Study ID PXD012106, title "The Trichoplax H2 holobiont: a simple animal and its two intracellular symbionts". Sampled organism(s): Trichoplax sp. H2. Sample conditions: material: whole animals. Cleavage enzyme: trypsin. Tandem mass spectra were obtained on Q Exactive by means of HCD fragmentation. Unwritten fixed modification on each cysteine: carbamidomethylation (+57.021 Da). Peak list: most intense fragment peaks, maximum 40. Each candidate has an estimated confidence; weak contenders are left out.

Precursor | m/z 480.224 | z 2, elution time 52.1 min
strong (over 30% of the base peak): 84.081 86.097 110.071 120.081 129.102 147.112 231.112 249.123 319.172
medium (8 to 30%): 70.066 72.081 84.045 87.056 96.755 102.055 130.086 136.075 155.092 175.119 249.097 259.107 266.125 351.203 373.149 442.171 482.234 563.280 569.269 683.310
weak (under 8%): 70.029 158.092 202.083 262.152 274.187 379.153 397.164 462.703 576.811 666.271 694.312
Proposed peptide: HQMPDGFK
Assignment confidence: 0.99
Mods: none
Explained intensity: 52%
Bond coverage: 5 of 7
Precursor neutral mass: 958.433 Da
Labelled peaks:
y1 147.11
y3 351.20
y5 563.28
y6 694.31
b2 266.13
b3 397.16
b6 666.27
y1-H2O 129.10
y1-NH3 130.09
b2-NH3 249.10
b3-H2O 379.15
imm(P) 70.07
imm(Q-NH3) 84.05
imm(K-NH3) 84.08
imm(H) 110.07
imm(F) 120.08
Probable co-eluting peptide: EFNSYGSR/2 at m/z 480.21, with y1 175.12, y2 262.15, y3 319.17, y4 482.23, y5 569.27, y6 683.31